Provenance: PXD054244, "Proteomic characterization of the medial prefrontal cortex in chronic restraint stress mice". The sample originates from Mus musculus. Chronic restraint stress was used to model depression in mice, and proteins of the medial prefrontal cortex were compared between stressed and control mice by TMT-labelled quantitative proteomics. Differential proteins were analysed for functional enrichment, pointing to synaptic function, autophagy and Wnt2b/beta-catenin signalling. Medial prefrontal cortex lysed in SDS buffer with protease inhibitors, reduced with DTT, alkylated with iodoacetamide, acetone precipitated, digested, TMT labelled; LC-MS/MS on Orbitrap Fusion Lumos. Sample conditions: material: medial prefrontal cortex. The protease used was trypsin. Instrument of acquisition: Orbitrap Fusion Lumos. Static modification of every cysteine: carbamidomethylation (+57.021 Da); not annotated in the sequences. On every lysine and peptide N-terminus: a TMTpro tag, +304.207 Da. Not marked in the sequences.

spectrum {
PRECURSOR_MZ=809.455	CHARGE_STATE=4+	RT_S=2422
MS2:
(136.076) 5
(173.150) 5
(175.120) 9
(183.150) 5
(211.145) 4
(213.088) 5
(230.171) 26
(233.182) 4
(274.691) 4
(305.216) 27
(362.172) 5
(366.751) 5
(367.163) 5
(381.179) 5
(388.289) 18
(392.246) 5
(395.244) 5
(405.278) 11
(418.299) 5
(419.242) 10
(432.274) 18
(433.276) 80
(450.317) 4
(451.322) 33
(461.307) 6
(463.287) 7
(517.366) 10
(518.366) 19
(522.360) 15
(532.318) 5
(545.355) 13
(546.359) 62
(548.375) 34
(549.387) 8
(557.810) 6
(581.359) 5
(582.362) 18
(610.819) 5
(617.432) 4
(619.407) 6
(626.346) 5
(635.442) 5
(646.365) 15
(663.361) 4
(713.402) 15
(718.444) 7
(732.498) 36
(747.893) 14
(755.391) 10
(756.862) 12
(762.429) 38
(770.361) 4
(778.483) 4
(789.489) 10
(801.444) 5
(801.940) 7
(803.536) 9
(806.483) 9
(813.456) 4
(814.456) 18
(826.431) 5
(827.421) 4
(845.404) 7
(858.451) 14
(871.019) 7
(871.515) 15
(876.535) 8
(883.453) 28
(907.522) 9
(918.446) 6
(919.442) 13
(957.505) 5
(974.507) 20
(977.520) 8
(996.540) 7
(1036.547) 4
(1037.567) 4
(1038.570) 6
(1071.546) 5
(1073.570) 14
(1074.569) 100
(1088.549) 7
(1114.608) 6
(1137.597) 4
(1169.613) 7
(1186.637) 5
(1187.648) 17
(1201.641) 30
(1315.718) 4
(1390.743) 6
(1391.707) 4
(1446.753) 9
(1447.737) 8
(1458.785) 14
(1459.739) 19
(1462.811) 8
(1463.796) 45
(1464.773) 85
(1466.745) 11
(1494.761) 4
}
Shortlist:
- SAYEAGIQALKPPDAPGPDEAPK - 90%
Molecular formula: C127[13C]21H235N29[15N]6O44; Intensity explained: 16%; Bonds covered: 12 of 22; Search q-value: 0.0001; Observed mass: 3233.791 Da; Order not fixed by the main ion series: Q8-K11, P12-A15, P16-E20
Ions assigned: {"Y immonium": 136.076, "y2++": 274.691, "intact tag": 305.216, "b1+": 392.246, "y1+": 451.322, "b2+": 463.287, "y2+": 548.375, "y8++": 557.810, "y3+": 619.407, "b3+": 626.346, "y12++": 747.893, "b4+": 755.391, "b5+": 826.431, "b11++": 871.019, "b6+": 883.453, "b7+": 996.540, "y8+": 1114.608, "y12+": 1494.761}